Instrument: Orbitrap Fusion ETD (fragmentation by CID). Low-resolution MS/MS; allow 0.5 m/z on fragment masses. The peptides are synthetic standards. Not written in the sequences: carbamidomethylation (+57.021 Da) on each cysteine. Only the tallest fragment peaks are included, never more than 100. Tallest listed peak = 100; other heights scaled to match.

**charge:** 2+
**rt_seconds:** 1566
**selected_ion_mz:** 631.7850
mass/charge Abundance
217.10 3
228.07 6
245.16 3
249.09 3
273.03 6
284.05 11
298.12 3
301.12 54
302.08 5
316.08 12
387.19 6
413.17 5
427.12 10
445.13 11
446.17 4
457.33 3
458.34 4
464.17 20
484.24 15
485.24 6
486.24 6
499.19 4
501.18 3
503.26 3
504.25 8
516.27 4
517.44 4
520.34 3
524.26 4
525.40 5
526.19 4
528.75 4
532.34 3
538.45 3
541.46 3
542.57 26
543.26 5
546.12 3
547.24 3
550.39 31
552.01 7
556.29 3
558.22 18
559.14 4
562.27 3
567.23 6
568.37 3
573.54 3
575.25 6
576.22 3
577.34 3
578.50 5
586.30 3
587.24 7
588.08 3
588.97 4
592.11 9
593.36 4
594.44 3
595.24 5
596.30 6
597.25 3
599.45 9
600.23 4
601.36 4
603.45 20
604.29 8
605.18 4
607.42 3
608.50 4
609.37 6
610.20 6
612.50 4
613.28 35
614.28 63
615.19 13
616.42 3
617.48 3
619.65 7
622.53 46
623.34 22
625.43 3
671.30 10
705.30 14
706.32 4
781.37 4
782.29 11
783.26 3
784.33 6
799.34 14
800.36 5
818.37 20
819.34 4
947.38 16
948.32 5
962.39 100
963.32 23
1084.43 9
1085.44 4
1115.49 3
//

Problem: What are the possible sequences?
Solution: YHYQLIEHC
Confidence: very strong

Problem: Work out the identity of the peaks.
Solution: 273.03 [a(2)]; 284.05 [b(2)-NH3]; 301.12 [b(2)]; 316.08 [y(2)]; 427.12 [y(3)-H2O]; 445.13 [y(3)]; 464.17 [b(3)]; 550.39 [y(8)(2+)]; 558.22 [y(4)]; 559.14 [y(4) isotope]; 575.25 [b(4)-NH3]; 576.22 [b(4)-NH3 isotope]; 592.11 [b(4)]; 622.53 [prec-H2O(2+)]; 671.30 [y(5)]; 705.30 [b(5)]; 706.32 [b(5) isotope]; 781.37 [y(6)-H2O]; 782.29 [y(6)-NH3]; 783.26 [y(6)-NH3 isotope]; 799.34 [y(6)]; 818.37 [b(6)]; 819.34 [b(6) isotope]; 947.38 [b(7)]; 948.32 [b(7) isotope]; 962.39 [y(7)]; 963.32 [y(7) isotope]; 1084.43 [b(8)]; 1085.44 [b(8) isotope]

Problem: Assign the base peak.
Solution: That's y(7) at m/z 962.39, in other words the last 7 residues (YQLIEHC), charge 1+.

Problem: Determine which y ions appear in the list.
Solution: y2, y3, y4, y5, y6, y7 and y8.